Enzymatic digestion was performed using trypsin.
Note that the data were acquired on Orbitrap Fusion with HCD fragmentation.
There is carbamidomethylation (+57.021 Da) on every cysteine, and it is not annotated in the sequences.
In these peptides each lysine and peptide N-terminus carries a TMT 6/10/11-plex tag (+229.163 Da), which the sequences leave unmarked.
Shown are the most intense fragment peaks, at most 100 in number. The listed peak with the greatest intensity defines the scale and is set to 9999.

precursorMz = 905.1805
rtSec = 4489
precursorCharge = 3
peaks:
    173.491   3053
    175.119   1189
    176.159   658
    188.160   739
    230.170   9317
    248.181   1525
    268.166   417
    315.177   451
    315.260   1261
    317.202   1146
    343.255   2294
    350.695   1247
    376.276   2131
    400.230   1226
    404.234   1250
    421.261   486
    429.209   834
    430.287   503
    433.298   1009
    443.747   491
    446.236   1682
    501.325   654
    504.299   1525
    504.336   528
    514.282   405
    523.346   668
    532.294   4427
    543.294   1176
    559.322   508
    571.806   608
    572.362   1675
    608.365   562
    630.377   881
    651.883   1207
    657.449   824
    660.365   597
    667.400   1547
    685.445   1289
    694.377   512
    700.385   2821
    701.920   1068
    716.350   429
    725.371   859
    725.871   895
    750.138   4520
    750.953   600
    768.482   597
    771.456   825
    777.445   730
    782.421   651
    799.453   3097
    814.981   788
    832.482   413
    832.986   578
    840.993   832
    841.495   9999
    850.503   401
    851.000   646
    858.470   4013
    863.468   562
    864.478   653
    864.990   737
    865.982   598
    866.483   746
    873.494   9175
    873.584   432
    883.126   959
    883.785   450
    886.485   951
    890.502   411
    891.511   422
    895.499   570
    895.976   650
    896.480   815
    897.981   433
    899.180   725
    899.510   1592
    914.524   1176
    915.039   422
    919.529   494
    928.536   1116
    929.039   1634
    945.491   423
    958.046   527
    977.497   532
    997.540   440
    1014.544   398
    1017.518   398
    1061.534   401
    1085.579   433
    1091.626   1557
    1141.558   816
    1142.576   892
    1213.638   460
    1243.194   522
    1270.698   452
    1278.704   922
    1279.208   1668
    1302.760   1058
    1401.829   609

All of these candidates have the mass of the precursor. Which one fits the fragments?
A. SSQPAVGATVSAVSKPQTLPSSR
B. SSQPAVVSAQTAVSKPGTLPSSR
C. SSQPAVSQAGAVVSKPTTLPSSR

C: SSQPAVSQAGAVVSKPTTLPSSR.

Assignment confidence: firm, 99%
Annotation:
175.119,y1+
230.170,intact tag
268.166,PAV internal
317.202,b1+
404.234,b2+
429.209,y4-NH3+
446.236,y4+
504.299,a3+
514.282,b3-H2O+
532.294,b3+
559.322,y5+
608.365,y9++
651.883,y10++
660.365,y6+
700.385,b5+
750.953,y12++
771.456,a6+
782.421,b6-NH3+
799.453,b6+
814.981,y14++
841.495,y15-H2O++
850.503,y15++
851.000,y15++ isotope
858.470,y8+
886.485,b7+
899.180,parent-H2O+++
899.510,parent-NH3+++
914.524,y16++
919.529,b15-H2O++
928.536,b15++
929.039,b15++ isotope
958.046,y17++
1014.544,b8+
1085.579,b9+
1091.626,y20++
1213.638,b11+
1302.760,y10+
1401.829,y11+